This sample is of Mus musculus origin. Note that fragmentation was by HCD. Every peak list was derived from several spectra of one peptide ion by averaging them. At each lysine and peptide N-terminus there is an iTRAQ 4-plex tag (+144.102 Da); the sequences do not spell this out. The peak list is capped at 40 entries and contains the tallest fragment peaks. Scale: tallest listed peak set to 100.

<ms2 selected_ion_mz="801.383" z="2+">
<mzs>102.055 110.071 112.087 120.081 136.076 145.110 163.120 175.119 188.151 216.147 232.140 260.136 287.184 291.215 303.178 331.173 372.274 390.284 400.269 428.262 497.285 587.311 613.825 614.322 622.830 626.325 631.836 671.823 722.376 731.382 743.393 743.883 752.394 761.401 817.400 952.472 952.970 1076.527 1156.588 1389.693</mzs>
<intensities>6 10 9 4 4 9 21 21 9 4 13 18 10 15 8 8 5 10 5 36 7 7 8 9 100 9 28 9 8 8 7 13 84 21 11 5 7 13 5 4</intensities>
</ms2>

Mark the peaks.
622.830 y11-H3PO4²⁺; 752.394 prec-H3PO4²⁺; 428.262 y4; 175.119 y1; 260.136 b1; 1076.527 b8-H3PO4; 232.140 y2; 112.087 immonium R-NH3; 671.823 y11²⁺; 145.110 cleaved tag; 626.325 y6-H3PO4; 331.173 b2; 303.178 a2; 497.285 y5-H3PO4; 102.055 immonium E; 120.081 immonium F

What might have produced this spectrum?
- DAPFFRES(+79.97)PVGR - very strong

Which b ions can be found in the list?
b1 and b2.